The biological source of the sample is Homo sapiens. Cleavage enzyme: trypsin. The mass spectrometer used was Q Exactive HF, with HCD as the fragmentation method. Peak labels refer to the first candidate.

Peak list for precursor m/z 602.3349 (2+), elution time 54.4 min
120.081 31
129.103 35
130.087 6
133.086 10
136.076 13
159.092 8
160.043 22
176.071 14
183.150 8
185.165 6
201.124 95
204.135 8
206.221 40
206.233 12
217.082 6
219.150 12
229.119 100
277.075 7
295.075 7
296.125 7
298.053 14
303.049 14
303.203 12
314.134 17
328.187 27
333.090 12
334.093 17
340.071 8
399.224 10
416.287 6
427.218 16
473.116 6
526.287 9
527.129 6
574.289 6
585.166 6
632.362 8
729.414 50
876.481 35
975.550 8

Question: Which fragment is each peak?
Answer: 120.081 (imm(F)) | 129.103 (y1-H2O) | 130.087 (y1-NH3) | 201.124 (a2) | 204.135 (y2) | 217.082 (internal SE) | 229.119 (b2) | 296.125 (internal PSE-H2O) | 303.203 (y3) | 314.134 (internal PSE) | 328.187 (b3) | 399.224 (internal EIVG) | 416.287 (y4) | 427.218 (internal PSEI) | 526.287 (internal PSEIV) | 632.362 (y6) | 729.414 (y7) | 876.481 (y8) | 975.550 (y9)

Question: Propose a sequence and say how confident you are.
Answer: DLVFPSEIVGK
Certainty: firm

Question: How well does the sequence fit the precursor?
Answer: The m/z should be 602.3346 in theory, so the error is +0.5 ppm.

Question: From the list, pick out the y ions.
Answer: y2, y3, y4, y6, y7, y8 and y9.

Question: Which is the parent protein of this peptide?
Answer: Small ribosomal subunit protein eS7 (RPS7, P62081), residues 132 to 142.

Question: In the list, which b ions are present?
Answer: b2 and b3.